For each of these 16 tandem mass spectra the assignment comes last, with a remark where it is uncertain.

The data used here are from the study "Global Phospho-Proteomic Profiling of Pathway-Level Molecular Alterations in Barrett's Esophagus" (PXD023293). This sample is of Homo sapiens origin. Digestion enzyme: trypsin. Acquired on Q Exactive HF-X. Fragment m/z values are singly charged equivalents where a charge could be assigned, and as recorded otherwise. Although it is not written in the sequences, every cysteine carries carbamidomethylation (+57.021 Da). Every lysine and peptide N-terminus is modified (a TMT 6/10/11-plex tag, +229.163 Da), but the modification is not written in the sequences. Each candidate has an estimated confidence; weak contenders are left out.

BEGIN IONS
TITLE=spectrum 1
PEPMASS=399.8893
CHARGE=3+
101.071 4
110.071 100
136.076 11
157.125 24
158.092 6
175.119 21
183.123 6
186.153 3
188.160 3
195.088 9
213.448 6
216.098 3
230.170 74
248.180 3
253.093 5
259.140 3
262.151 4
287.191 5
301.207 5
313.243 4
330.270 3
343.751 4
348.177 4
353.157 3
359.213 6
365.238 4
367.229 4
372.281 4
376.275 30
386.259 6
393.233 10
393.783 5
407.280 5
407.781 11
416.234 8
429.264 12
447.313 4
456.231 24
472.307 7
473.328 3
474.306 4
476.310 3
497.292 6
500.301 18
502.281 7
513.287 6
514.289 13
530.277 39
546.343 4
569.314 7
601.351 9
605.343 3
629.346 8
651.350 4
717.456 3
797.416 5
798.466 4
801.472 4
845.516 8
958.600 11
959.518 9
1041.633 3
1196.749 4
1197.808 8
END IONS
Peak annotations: imm. H at 110.071, y1-NH3 at 158.092, y1 at 175.119, tag ion at 230.170, y2 at 262.151, b1 at 359.213, b2 at 416.234, y4 at 456.231, a3 at 502.281, b3 at 530.277, y5 at 569.314, a4 at 601.351, b4 at 629.346
Proposed peptides:
1. EGNVLGHSR (prob. 99%)
Formula: C47[13C]4H85N16[15N]O16
Monoisotopic mass: 1196.6465 Da

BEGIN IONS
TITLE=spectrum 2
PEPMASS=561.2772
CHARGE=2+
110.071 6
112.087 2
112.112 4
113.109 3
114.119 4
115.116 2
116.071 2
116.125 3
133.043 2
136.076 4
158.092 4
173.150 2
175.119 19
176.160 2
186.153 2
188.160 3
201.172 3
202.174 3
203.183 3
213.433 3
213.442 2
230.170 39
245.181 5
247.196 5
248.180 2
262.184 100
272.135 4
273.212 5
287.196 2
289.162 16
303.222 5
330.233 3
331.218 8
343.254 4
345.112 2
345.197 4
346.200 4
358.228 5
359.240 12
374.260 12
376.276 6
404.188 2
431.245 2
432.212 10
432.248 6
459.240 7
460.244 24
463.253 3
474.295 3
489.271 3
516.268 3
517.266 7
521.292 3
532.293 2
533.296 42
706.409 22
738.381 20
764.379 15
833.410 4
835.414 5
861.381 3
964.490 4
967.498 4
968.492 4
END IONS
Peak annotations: -
Proposed peptides: no reliable match

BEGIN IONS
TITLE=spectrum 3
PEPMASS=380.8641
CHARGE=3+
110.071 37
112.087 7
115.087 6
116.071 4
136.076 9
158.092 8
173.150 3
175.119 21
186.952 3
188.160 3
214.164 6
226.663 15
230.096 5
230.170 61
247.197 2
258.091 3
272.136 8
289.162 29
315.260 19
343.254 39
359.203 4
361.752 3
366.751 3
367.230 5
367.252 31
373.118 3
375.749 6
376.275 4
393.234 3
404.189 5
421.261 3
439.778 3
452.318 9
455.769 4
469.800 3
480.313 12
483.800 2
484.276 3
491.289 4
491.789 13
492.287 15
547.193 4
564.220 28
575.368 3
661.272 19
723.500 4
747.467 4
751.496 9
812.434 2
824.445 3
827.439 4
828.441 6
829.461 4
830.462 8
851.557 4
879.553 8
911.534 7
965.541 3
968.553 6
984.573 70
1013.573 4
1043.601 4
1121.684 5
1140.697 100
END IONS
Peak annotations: imm. H at 110.071, imm. R-NH3 at 112.087, y1-NH3 at 158.092, y1 at 175.119, tag ion at 230.170, y2-NH3 at 272.136, y2 at 289.162, a1 at 315.260, b1 at 343.254, int(PCD) at 373.118, y3 at 404.189, a2 at 452.318, b2 at 480.313, y4-NH3 at 547.193, y4 at 564.220, y5 at 661.272
Proposed peptides:
1. LHPCDNR (prob. 95%)
Formula: C44[13C]4H78N15[15N]O14S
Monoisotopic mass: 1139.5709 Da

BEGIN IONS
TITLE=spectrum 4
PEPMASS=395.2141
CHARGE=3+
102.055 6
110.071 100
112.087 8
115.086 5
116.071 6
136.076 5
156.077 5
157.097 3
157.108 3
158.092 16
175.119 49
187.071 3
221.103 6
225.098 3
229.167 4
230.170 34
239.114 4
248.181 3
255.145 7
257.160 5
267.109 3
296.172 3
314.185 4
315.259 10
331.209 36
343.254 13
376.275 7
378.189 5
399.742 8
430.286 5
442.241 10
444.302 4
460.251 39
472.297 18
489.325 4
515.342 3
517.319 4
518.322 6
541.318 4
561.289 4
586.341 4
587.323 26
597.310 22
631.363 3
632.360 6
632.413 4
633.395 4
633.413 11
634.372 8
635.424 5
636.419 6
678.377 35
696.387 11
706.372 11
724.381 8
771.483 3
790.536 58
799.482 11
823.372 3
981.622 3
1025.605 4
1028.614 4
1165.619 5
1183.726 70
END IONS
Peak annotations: -
Proposed peptides: not identified

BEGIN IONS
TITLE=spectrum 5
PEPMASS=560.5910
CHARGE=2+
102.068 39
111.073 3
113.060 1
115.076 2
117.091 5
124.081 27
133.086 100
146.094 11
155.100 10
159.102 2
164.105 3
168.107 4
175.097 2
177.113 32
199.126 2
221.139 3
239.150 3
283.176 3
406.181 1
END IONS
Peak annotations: -
Proposed peptides: unknown

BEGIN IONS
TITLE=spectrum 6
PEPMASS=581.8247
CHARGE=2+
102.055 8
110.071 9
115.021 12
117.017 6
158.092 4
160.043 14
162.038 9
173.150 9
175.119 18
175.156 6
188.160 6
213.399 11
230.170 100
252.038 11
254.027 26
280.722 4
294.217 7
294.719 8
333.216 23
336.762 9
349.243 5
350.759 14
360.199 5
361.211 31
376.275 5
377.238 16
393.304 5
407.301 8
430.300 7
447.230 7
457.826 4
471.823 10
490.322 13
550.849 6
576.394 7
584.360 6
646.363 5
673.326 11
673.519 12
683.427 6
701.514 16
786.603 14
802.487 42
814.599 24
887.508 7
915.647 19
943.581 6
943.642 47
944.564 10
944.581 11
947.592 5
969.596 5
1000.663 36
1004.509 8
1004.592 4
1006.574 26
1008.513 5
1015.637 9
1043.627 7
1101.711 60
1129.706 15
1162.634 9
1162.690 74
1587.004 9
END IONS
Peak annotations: imm. E at 102.055, y1-NH3 at 158.092, y1 at 175.119, tag ion at 230.170, a1 at 349.243, b1 at 377.238, y4 at 447.230, b2 at 490.322, y6 at 673.326, parent at 1162.634
Proposed peptides:
1. FIPEGSQR (prob. 45%)
2. none of these (prob. 55%)

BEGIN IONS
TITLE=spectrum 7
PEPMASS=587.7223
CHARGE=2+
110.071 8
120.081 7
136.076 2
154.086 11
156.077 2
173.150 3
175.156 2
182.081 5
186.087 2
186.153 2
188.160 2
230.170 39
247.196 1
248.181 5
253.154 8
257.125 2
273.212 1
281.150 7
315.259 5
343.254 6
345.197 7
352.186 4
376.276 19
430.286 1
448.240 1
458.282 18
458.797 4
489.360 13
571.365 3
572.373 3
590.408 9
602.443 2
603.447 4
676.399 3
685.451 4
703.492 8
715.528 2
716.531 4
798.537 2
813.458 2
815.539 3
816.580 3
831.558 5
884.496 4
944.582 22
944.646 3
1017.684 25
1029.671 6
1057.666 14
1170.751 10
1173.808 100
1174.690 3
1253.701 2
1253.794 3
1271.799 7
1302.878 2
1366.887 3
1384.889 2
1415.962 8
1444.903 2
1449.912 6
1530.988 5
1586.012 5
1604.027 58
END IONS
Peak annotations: -
Proposed peptides: unidentified

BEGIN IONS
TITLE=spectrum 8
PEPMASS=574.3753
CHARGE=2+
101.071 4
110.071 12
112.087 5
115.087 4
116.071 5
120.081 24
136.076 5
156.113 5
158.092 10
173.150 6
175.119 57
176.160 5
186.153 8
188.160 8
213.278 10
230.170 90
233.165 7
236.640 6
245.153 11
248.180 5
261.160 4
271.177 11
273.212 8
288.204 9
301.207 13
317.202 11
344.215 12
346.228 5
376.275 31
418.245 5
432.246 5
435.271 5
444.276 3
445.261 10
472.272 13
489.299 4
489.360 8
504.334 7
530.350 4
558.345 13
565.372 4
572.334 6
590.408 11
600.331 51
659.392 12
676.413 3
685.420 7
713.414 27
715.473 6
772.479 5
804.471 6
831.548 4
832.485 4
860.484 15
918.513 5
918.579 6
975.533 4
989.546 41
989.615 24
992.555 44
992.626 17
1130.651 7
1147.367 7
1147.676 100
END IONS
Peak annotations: tag ion at 230.170, b1 at 317.202, y1 at 376.275, y2 at 489.360, a4 at 530.350, b4 at 558.345, parent-H2O++ at 565.372, y3 at 590.408, b5 at 659.392, b6 at 772.479, y6 at 831.548
Proposed peptides:
1. SLGATLK (prob. 45%)
2. none of these (prob. 55%)

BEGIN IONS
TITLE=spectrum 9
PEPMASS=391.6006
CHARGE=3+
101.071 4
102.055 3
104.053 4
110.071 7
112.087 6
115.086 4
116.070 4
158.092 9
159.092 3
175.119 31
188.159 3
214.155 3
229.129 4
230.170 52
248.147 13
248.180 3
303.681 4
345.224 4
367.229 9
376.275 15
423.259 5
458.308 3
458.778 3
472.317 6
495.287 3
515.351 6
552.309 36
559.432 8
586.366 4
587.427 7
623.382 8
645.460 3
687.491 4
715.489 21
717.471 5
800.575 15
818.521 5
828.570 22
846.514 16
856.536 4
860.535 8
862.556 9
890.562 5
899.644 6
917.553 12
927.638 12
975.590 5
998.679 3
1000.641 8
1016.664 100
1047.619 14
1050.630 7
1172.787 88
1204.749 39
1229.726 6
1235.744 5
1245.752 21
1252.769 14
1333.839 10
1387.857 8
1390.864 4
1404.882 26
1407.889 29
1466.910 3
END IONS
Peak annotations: imm. R-NH3 at 112.087, y1-NH3 at 158.092, y1 at 175.119, y2-NH3 at 229.129, tag ion at 230.170, y3 at 345.224, y4 at 458.308, a3 at 687.491, b3 at 715.489, a4 at 800.575, b4 at 828.570, a5 at 899.644, b5 at 927.638, b6 at 998.679, parent at 1172.787
Proposed peptides:
1. GKALVAR (prob. 45%)
2. KGALVAR (prob. 5%)
3. none of these (prob. 50%)

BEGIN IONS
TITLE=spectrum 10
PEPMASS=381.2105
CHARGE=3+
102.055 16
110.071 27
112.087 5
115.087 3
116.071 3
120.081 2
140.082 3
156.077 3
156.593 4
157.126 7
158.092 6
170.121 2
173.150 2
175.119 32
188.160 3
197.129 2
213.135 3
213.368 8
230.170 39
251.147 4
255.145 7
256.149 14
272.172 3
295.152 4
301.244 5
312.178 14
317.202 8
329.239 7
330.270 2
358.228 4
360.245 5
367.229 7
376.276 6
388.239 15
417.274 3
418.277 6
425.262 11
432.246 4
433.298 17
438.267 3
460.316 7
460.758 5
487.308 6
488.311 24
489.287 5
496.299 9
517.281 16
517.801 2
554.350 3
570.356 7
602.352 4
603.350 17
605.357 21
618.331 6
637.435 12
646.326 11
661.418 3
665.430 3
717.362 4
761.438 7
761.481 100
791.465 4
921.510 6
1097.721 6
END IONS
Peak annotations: imm. E at 102.055, imm. H at 110.071, imm. R-NH3 at 112.087, y2++ at 156.593, y1-NH3 at 158.092, y1 at 175.119, y3++ at 213.135, tag ion at 230.170, y2-NH3 at 295.152, y2 at 312.178, b1 at 317.202, a2 at 360.245, b2 at 388.239, y3 at 425.262, a3 at 489.287, y4 at 496.299, b3 at 517.281, a4 at 618.331, b4 at 646.326, b5 at 717.362
Proposed peptides:
1. SAEEALHR (prob. 95%)
Formula: C45[13C]4H81N14[15N]O16
Monoisotopic mass: 1140.6090 Da

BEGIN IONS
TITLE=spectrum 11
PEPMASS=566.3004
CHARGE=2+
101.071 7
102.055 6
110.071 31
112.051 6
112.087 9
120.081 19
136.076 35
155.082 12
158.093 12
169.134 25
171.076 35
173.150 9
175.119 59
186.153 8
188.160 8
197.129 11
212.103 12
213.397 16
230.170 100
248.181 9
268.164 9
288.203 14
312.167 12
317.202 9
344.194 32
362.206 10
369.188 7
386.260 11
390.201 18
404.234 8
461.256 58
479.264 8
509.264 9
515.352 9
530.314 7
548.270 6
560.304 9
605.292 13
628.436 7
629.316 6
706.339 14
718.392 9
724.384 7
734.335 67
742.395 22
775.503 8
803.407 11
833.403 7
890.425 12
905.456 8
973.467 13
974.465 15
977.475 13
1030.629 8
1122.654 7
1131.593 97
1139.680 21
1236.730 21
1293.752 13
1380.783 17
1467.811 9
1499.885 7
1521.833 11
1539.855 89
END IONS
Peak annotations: imm. R-NH3 at 112.087, y1-NH3 at 158.093, y1 at 175.119, tag ion at 230.170, y3-NH3 at 312.167, a1 at 362.206, y4-NH3 at 369.188, b1 at 390.201, b3 at 560.304, y6 at 629.316, y7 at 742.395, b5 at 803.407, parent at 1131.593
Proposed peptides:
1. CLGWGPGR (prob. 80%)
2. none of these (prob. 20%)

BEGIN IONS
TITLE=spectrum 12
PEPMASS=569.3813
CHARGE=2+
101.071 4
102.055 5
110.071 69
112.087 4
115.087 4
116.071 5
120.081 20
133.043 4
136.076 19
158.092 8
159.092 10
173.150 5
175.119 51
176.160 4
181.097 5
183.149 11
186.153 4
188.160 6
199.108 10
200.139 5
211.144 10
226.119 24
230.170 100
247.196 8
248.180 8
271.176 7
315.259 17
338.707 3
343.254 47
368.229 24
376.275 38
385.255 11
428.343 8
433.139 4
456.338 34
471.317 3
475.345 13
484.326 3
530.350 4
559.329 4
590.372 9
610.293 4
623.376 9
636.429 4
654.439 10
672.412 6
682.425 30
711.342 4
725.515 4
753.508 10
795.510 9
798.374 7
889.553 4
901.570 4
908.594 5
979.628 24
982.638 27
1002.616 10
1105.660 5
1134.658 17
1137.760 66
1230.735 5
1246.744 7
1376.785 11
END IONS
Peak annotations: imm. R-NH3 at 112.087, y1-NH3 at 158.092, y1 at 175.119, tag ion at 230.170, y2-NH3 at 271.176, a1 at 315.259, b1 at 343.254, y3-NH3 at 368.229, y3 at 385.255, a2 at 428.343, b2 at 456.338, y4 at 484.326, b4-H2O at 636.429, b4 at 654.439, y6 at 682.425, a5 at 725.515, b5 at 753.508, y7 at 795.510, parent at 1137.760
Proposed peptides:
1. LIPTVPLR (prob. 65%)
2. none of these (prob. 35%)

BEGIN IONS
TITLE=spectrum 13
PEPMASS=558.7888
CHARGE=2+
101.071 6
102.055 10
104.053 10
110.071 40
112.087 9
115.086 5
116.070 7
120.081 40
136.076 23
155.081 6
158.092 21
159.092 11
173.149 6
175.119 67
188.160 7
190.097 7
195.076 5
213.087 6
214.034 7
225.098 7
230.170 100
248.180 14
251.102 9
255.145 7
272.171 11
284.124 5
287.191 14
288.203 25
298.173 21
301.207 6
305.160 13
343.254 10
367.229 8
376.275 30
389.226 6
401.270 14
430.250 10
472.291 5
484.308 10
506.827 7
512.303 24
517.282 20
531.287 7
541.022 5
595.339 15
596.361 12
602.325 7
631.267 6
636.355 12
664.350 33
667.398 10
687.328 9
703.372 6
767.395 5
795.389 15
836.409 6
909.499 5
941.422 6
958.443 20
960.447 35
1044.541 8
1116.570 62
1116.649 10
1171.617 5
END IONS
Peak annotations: imm. E at 102.055, imm. M at 104.053, imm. R-NH3 at 112.087, imm. F at 120.081, y1-NH3 at 158.092, y1 at 175.119, tag ion at 230.170, b1 at 301.207, y2-NH3 at 305.160, b2 at 430.250, b3 at 517.282, a4 at 636.355, b4 at 664.350, y5 at 687.328, a5 at 767.395, b5 at 795.389, parent at 1116.570
Proposed peptides:
1. AESFMFR (prob. 75%)
2. none of these (prob. 25%)

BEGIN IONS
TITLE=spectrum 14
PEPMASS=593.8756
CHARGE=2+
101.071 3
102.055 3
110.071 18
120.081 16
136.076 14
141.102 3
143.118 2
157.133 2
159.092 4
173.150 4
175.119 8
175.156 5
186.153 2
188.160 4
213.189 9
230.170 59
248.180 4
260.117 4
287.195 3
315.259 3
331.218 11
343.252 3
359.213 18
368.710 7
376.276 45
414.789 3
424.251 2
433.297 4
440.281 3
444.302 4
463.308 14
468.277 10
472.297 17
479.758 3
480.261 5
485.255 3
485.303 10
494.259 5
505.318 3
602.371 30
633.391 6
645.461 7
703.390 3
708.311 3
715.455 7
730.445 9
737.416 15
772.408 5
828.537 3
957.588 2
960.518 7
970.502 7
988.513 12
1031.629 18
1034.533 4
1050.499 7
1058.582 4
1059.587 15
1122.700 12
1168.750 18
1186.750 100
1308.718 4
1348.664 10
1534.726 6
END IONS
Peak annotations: imm. E at 102.055, y1 at 175.119, tag ion at 230.170, y2 at 331.218, b1 at 359.213, y3 at 444.302, b2 at 472.297, y5 at 602.371, y6 at 715.455, y7 at 828.537, parent at 1186.750
Proposed peptides:
1. ELLASLRR (prob. 40%)
2. ELIATVRR (prob. 25%)
3. none of these (prob. 35%)

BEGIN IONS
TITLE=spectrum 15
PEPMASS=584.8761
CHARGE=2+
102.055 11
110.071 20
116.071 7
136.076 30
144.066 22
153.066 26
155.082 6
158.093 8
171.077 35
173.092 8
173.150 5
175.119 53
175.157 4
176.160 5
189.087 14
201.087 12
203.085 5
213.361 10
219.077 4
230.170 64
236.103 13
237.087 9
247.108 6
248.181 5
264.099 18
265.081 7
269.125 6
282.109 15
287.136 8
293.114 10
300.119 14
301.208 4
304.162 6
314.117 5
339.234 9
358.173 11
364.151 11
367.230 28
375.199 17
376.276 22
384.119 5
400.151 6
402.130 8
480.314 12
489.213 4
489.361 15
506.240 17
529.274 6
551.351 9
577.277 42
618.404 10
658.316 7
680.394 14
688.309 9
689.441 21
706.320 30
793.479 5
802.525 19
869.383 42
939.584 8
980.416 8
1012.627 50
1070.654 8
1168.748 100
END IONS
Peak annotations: -
Proposed peptides: no confident match

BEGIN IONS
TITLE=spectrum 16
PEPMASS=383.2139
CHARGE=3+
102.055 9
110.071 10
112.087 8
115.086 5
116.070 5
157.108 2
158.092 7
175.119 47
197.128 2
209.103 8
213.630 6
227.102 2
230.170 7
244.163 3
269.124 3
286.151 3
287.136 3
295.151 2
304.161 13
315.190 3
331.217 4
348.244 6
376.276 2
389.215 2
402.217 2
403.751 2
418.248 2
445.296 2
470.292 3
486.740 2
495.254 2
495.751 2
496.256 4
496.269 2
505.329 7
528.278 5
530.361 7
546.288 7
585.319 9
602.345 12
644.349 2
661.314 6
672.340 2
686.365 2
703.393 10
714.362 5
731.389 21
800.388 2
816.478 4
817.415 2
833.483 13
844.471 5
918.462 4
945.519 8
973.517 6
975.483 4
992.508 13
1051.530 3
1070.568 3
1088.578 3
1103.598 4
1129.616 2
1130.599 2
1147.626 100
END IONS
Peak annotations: imm. E at 102.055, imm. R-NH3 at 112.087, y1-H2O at 157.108, y1-NH3 at 158.092, y1 at 175.119, tag ion at 230.170, b2++ at 244.163, y2-H2O at 286.151, y2-NH3 at 287.136, y2 at 304.161, b1 at 331.217, b2-NH3 at 470.292, y4-H2O at 528.278, y4 at 546.288, b3-NH3 at 585.319, b3 at 602.345, y5 at 661.314, a4 at 703.393, b4-NH3 at 714.362, b4 at 731.389, y6-NH3 at 800.388, a5 at 816.478, y6 at 817.415, b5 at 844.471, a6 at 945.519, b6 at 973.517, parent at 1147.626
Proposed peptides:
1. TRDELER (prob. 90%)
Formula: C44[13C]4H83N14[15N]O17
Monoisotopic mass: 1146.6196 Da